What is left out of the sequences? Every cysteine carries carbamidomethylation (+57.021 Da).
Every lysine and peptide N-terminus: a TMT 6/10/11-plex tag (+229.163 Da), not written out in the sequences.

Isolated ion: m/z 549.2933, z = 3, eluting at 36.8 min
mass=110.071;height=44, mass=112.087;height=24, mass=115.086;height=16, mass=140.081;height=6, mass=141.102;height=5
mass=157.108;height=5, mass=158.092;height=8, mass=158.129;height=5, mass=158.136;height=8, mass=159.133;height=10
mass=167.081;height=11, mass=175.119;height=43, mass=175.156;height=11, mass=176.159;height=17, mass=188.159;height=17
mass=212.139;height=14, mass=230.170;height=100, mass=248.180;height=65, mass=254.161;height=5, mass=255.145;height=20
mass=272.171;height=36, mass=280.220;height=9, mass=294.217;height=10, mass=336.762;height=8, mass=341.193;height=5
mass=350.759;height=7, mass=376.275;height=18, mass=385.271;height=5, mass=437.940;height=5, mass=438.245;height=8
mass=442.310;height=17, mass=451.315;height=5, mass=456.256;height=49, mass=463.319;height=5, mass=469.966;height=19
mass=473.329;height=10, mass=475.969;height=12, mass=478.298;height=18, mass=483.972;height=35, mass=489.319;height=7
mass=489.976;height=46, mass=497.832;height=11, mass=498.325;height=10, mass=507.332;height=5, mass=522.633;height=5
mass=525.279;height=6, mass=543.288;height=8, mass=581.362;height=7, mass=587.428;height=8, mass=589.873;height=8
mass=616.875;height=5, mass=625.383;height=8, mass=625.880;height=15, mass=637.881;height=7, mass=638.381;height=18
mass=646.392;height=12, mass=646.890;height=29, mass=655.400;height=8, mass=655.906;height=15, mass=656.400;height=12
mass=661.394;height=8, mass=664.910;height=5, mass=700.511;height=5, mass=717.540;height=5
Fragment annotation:
immonium R-17	112.087
y1-18	157.108
y1-17	158.092
y1	175.119
intact tag	230.170
y2-18	254.161
y2-17	255.145
y2	272.171
b1^2	294.217
y3-18	341.193
b2^2	350.759
b3-98^2	385.271
y4-18	438.245
y4	456.256
b4-98^2	463.319
y5-98	525.279
precursor-18^3	543.288
b1	587.428
b2	700.511
Candidates, best first:
1. KLS[+79.9663]RS[+79.9663]PSPR 50%
2. KLS[+79.9663]RSPS[+79.9663]PR 45%
Source protein: Serine/arginine-rich splicing factor 11 (SRSF11, Q05519)
Observed mass: 1644.858 Da

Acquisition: The sample material stems from Homo sapiens. Sample details: strain: KKU-100; material: biliary tract cancer cells; extract: IMAC phosphopeptide enrichment. The sample was digested using trypsin. For these measurements the instrument was Q Exactive.